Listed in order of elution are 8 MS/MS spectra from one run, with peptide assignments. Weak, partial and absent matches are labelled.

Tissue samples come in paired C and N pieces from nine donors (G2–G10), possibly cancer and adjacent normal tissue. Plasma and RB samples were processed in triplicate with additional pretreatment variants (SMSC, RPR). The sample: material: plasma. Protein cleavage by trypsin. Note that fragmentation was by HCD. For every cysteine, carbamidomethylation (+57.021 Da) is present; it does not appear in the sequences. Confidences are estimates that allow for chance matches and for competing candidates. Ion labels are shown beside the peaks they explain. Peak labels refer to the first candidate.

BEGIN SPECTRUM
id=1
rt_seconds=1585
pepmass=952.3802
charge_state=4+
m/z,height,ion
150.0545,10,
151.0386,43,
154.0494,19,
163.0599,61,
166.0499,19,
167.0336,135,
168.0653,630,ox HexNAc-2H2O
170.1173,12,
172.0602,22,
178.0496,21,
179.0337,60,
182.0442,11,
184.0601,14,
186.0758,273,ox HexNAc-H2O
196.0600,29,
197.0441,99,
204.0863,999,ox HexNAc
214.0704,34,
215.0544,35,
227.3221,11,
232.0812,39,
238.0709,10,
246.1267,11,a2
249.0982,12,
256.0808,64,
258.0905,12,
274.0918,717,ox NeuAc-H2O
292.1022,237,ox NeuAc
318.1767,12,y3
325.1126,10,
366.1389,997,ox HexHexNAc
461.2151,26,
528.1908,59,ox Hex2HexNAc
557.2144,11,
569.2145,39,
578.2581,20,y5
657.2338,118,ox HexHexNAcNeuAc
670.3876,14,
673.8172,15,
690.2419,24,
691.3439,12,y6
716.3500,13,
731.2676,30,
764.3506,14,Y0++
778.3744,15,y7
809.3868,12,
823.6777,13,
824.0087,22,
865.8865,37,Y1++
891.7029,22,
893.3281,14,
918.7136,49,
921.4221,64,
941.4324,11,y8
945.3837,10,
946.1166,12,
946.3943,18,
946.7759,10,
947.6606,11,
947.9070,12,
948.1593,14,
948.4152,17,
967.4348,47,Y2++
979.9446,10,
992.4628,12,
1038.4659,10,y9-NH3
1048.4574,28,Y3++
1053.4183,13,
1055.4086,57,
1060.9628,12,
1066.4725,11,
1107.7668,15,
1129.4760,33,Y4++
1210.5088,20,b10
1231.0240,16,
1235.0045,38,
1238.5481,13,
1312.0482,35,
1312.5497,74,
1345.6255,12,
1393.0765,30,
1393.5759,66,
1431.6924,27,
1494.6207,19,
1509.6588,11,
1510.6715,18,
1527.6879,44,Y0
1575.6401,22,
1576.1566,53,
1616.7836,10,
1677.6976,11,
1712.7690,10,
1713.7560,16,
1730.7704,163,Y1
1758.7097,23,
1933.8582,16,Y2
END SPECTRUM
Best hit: CIQAN(+2278.81)YSLMENGK, highly likely
Calculated monoisotopic mass: 3805.4950 Da | Bonds covered: 5 of 12 | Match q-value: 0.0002 | Residues the ladder does not order: C1-N5, M9-E10, N11-K13

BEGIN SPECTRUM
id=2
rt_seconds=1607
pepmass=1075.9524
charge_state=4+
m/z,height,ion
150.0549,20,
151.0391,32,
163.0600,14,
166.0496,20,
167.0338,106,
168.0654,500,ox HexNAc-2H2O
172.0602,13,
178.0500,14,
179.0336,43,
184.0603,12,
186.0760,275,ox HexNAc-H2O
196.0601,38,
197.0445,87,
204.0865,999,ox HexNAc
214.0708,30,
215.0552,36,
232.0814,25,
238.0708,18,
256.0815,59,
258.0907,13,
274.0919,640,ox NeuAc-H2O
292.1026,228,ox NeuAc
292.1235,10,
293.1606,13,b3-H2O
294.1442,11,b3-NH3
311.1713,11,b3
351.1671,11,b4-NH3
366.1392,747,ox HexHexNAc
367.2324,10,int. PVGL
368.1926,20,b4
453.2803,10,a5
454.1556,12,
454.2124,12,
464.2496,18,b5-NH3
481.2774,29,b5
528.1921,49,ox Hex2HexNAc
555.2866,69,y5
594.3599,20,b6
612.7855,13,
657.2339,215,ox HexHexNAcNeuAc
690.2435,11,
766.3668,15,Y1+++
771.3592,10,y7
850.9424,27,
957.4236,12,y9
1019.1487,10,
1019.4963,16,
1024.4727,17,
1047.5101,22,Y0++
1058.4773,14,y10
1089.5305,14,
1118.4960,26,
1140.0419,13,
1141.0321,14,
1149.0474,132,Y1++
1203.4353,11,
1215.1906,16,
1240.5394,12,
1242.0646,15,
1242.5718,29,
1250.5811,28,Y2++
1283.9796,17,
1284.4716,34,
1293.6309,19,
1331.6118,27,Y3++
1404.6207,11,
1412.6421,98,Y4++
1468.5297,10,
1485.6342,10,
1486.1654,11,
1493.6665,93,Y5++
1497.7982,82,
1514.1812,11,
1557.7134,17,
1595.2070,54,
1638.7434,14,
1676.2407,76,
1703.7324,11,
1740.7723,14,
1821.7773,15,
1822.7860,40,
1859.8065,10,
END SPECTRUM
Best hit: NPVGLIGAEN(+2204.77)ATGETDPSHSK via the M+2 peak, highly likely
Calculated monoisotopic mass: 4297.7750 Da | Bonds covered: 8 of 20 | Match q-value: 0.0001 | Residues the ladder does not order: N1-V3, G7-A11, G13-E14, T15-D16, P17-K21

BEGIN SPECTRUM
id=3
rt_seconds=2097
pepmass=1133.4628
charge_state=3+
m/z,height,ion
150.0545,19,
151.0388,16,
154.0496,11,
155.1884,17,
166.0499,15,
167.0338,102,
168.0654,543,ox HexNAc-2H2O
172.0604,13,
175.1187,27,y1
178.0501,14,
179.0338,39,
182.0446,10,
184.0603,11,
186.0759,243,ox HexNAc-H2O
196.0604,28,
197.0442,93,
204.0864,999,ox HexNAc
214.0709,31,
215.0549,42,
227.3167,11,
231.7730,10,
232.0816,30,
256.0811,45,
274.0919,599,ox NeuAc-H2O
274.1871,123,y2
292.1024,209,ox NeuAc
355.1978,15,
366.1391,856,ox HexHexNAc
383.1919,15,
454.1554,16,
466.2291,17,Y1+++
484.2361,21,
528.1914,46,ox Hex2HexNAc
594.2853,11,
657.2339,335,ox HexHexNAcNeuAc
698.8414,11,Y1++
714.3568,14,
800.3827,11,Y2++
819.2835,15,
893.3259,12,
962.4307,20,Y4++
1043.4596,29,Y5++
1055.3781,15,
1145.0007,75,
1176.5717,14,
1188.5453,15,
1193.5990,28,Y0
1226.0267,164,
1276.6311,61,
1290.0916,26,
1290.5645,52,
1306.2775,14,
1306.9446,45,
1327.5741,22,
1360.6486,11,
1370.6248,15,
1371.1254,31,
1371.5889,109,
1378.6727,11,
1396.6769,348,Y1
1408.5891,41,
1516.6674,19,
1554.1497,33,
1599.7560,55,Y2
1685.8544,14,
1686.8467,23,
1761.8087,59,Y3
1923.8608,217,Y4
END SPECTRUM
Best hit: TMFPN(+2204.77)LTDVR, highly likely
Calculated monoisotopic mass: 3397.3635 Da | Bonds covered: 2 of 9 | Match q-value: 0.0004 | Residues the ladder does not order: T1-D8

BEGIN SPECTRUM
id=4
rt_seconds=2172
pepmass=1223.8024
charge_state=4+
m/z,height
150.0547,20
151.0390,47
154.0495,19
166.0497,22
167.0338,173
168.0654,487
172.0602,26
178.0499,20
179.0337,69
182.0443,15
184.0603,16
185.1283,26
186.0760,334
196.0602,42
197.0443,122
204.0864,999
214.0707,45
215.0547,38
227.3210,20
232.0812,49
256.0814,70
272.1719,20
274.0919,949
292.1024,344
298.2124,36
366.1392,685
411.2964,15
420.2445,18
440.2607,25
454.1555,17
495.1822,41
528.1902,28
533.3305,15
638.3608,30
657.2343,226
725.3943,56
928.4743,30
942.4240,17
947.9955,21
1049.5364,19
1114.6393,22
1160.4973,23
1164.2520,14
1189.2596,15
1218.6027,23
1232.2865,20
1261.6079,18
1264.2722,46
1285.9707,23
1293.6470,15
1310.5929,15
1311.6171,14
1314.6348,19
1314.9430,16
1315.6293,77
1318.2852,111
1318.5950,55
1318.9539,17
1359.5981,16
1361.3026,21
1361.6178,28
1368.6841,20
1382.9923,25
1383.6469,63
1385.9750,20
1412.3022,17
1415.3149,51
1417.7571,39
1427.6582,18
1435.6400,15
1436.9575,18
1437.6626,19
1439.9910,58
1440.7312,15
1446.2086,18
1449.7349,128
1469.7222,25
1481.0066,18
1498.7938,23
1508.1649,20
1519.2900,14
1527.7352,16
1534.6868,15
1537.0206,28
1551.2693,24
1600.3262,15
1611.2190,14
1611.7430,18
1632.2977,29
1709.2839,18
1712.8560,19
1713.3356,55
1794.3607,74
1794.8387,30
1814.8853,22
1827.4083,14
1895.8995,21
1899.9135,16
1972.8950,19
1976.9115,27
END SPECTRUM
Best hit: unknown

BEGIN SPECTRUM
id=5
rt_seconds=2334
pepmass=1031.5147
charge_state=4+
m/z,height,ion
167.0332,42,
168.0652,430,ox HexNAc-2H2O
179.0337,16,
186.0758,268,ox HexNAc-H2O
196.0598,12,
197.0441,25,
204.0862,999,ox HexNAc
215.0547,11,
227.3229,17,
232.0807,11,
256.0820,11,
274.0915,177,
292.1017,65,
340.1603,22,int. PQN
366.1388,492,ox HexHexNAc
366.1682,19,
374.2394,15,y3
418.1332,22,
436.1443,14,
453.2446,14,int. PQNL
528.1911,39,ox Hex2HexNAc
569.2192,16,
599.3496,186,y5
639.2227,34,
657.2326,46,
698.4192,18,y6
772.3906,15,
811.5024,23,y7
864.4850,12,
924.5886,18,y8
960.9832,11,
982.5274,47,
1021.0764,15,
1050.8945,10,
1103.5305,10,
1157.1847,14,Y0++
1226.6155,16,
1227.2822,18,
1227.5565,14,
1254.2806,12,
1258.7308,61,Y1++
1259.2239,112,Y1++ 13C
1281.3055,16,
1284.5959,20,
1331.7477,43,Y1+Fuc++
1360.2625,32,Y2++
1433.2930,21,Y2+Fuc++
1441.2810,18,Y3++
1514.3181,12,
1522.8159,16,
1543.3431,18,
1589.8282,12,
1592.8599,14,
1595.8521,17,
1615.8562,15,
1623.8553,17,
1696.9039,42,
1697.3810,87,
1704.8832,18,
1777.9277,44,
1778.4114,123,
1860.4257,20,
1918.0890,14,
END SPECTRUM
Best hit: VGQLQLSHNLSLVILVPQNLK carrying about 1810 Da of N-glycan of unsettled composition, highly likely

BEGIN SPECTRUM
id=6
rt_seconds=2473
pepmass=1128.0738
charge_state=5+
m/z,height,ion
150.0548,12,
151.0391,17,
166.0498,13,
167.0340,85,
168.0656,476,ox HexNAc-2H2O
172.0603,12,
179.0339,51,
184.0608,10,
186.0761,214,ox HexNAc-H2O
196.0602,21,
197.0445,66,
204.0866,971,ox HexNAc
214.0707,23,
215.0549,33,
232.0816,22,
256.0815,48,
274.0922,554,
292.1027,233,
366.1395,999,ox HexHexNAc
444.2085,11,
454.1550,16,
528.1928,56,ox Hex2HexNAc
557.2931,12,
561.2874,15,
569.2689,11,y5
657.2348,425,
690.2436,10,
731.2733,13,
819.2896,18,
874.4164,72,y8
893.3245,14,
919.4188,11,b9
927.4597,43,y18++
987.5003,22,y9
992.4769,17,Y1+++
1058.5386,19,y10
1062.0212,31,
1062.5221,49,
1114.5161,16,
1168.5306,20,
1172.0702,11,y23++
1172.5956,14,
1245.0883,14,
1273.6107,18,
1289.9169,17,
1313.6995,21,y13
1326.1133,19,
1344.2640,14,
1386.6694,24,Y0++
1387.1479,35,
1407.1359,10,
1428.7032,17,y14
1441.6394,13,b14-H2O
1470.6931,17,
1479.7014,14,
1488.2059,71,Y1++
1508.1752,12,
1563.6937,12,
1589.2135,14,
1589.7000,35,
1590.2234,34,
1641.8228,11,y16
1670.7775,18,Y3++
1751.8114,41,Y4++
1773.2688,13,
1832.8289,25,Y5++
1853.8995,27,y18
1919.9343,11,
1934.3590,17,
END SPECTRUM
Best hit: NISDGFDGIPDNVDAALALPAHSYSGR plus an N-glycan near 2864 Da; its composition is open, highly likely

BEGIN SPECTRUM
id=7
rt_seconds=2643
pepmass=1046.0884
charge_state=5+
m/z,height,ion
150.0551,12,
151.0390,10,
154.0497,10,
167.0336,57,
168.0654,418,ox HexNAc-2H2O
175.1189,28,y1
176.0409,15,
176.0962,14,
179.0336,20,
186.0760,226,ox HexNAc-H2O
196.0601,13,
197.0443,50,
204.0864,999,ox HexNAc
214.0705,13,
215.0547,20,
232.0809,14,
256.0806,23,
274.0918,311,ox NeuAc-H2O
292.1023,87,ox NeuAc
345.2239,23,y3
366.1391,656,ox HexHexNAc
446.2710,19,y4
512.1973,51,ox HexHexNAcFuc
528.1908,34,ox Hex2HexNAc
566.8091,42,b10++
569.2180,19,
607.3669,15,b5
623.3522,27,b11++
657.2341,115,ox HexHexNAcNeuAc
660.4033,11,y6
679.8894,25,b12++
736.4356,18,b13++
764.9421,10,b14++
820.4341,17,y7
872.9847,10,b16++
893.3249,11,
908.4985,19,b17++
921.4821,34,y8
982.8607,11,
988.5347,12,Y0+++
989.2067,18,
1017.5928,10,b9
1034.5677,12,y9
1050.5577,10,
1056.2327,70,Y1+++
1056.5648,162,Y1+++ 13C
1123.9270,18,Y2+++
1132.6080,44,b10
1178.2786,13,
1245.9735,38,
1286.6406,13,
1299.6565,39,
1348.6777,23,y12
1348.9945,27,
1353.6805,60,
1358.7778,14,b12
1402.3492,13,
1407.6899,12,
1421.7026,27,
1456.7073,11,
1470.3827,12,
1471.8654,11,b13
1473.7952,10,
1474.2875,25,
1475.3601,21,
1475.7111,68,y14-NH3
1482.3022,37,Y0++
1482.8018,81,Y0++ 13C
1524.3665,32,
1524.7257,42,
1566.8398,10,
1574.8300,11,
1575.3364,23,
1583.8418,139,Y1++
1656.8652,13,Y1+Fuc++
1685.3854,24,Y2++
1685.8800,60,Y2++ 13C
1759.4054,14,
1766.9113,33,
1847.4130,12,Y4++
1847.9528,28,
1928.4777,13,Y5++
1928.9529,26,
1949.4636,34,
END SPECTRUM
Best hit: LSLHRPALEDLLLGSEAN(+2262.81)LTCTLTGLR, highly likely
Calculated monoisotopic mass: 5225.4053 Da | Bonds covered: 17 of 26 | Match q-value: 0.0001 | Residues the ladder does not order: L1-R5, P6-E9, T22-L23, G25-L26

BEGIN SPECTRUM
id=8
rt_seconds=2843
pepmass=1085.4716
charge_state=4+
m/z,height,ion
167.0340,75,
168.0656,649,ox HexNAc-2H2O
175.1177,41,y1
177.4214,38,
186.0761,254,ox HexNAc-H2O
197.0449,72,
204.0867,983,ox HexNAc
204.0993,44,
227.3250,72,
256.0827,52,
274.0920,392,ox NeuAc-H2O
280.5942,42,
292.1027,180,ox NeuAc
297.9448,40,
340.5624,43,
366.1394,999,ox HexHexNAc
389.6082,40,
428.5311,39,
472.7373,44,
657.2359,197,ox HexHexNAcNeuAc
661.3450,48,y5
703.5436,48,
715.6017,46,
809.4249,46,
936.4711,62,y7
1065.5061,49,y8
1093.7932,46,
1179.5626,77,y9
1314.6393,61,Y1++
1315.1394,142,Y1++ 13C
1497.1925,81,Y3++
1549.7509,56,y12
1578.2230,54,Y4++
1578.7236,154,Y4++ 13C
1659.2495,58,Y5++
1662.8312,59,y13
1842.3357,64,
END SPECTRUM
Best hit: M(+15.99)LN(+1913.68)TSSLLEQLNEQFNWVSR, highly likely
Calculated monoisotopic mass: 4337.8514 Da | Bonds covered: 7 of 19 | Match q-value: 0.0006 | Residues the ladder does not order: M1-L7, E9-L11, Q14-F15, N16-S19